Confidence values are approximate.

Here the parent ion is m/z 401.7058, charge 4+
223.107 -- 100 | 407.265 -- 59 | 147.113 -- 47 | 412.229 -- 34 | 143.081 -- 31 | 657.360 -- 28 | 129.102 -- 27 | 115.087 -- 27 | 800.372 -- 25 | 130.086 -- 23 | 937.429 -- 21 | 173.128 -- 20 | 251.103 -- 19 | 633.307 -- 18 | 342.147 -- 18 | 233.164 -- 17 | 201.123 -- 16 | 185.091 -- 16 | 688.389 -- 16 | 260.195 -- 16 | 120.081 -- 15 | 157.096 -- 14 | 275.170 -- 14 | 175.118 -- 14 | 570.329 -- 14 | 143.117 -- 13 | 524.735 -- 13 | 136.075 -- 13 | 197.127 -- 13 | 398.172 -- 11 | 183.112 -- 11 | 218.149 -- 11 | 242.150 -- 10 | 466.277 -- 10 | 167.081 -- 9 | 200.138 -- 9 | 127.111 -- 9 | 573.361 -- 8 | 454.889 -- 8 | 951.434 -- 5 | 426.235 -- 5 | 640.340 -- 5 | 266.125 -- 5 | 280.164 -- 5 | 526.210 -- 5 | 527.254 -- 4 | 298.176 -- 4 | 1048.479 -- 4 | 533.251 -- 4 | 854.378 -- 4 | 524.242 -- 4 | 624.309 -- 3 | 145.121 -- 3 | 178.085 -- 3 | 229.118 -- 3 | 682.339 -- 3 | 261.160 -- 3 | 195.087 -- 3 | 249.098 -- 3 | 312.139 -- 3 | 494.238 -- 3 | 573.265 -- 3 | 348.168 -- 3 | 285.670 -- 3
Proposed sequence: AAVPSIQHC(+57.02)LDHGAK (prob. 99%)
Chemical formula: C68H110N22O21S
Calculated monoisotopic mass: 1602.7937 Da
Precursor mass error: +0.3 ppm
Cleavages seen: 13 of 14
Neutral mass: 1602.794 Da
Peak annotations: 147.113 y1+, 218.149 y2+, 275.170 y3+, 412.229 y4+, 527.254 y5+, 640.340 y6+, 800.372 y7+, 937.429 y8+, 533.251 y9++, 633.307 y11++, 454.889 y12+++, 143.081 b2+, 242.150 b3+, 426.235 b5+, 129.102 y1-H2O+, 130.086 y1-NH3+, 200.138 y2-H2O+, 201.123 y2-NH3+, 524.242 y9-H2O++, 524.735 y9-NH3++, 115.087 a2+, 266.125 HGA internal, 280.164 PSI-H2O internal, 298.176 PSI internal, 526.210 HC(+57.02)LD internal

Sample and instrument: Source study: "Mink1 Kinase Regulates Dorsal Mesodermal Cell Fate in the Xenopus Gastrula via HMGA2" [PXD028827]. The sample was taken from Xenopus tropicalis. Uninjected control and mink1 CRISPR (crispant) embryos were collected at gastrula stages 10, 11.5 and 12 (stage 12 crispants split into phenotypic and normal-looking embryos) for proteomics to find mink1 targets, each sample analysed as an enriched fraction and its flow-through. Embryos lysed in RIPA buffer with protease and phosphatase inhibitors, soluble fraction kept, Bradford quantification; peptides split into enriched and flow-through fractions; LC-MS/MS on Orbitrap. Conditions of this sample: material: whole embryo lysate, soluble fraction; genotype: mink1 crispant; treatment: Cas9 with mink1 sgRNA injection; time: stage 10. The experiment used LTQ Orbitrap Elite as its mass spectrometer.